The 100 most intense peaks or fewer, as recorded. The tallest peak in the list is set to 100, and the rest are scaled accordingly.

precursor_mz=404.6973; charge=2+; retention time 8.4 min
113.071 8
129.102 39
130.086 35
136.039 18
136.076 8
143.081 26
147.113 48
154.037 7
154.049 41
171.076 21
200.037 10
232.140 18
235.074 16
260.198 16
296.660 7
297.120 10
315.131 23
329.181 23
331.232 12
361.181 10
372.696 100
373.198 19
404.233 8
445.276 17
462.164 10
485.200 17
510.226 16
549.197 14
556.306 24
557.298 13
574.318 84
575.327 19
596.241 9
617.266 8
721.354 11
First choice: SM[Oxidation]ENALK [firm]
Intensity explained: 74%
Bonds covered: 6 of 6
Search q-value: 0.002
Measured neutral mass: 807.380 Da
Stretches of unproven order: none
Fragment matches: {"147.113": "y(1)+", "260.198": "y(2)+", "331.232": "y(3)+", "445.276": "y(4)+", "574.318": "y(5)+", "721.354": "y(6)+", "361.181": "y(6)++", "235.074": "b(2)+", "549.197": "b(5)+", "129.102": "y(1)-H2O+", "130.086": "y(1)-NH3+", "556.306": "y(5)-H2O+", "557.298": "y(5)-NH3+", "329.181": "y(6)-CH4SO++", "171.076": "b(2)-CH4SO+", "485.200": "b(5)-CH4SO+", "372.696": "parent-CH4SO++", "297.120": "int(ENA-H2O)", "315.131": "int(ENA)", "462.164": "int(M[Oxidation]ENA)", "373.198": "parent-CH4SO++ iso1"}

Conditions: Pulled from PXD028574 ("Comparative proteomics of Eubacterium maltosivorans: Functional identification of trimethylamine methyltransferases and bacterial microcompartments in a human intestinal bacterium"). The sample material stems from Eubacterium maltosivorans. The sample: material: cells; medium: basal medium with 2.5 g/L peptone and 2.5 g/L yeast extract; time: late exponential phase. The proteins underwent trypsin digestion. The mass spectrometer used was Orbitrap Exploris 480, with HCD as the fragmentation method.